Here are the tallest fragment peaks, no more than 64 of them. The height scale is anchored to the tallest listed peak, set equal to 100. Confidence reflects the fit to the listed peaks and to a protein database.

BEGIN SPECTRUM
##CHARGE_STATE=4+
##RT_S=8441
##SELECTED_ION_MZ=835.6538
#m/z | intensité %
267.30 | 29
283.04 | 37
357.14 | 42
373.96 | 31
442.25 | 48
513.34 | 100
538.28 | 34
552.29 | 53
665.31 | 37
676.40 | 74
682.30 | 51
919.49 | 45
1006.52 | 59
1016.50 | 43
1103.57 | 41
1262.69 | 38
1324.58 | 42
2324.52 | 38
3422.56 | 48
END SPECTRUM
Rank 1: FPC(+57.02)FLLTEGEESNEHIYGLPSNEYPGLVK
Confidence: 60%
Alternatives: something unlisted, probability 40%
Measured neutral mass: 3338.586 Da
Ion assignments: y5 513.34; y10++ 552.29; b5 665.31; y6 676.40; y8 919.49; y9 1006.52; y10 1103.57

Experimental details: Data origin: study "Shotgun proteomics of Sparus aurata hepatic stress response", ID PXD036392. Source species: Sparus aurata. Sample conditions: material: liver; trial: net handling; time: 45 days. Digested with trypsin. Run on Q Exactive.